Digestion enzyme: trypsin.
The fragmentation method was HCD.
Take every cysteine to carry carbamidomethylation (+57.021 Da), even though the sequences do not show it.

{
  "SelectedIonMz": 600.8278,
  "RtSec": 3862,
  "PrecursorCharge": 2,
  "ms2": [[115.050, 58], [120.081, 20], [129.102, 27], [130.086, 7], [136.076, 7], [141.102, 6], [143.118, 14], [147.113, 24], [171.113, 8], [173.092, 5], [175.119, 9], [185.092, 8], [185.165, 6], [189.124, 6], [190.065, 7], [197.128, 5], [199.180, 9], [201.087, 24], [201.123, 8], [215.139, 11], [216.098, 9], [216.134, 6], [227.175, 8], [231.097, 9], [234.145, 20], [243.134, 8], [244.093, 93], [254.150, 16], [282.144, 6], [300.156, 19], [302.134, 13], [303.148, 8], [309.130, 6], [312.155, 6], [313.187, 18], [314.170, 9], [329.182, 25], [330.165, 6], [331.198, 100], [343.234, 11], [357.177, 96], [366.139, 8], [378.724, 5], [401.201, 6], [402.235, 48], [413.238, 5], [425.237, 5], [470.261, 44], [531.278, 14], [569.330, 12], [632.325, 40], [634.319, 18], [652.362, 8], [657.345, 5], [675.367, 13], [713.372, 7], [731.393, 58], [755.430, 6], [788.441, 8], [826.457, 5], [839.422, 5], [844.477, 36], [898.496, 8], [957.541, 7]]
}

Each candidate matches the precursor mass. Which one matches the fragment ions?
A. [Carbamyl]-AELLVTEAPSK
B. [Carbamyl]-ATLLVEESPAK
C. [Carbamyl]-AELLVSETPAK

A fits best. Tally of matched b and y ions: 13 for A, 6 for B and 9 for C.

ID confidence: confident
Peak annotations: 115.050 -> b1; 129.102 -> y1-18; 130.086 -> y1-17; 147.113 -> y1; 173.092 -> int(EA-28); 185.092 -> int(PS); 199.180 -> int(LL-28); 201.087 -> int(EA); 201.123 -> int(VT); 215.139 -> int(EL-28); 216.098 -> a2; 216.134 -> y2-18; 227.175 -> int(LL); 231.097 -> int(TE); 234.145 -> y2; 243.134 -> int(EL); 244.093 -> b2; 302.134 -> int(TEA); 312.155 -> int(VTE-18); 313.187 -> y3-18; 314.170 -> y3-17; 329.182 -> a3; 330.165 -> int(VTE); 331.198 -> y3; 357.177 -> b3; 401.201 -> int(VTEA); 402.235 -> y4; 470.261 -> b4; 531.278 -> y5; 569.330 -> b5; 632.325 -> y6; 652.362 -> b6-18; 731.393 -> y7; 844.477 -> y8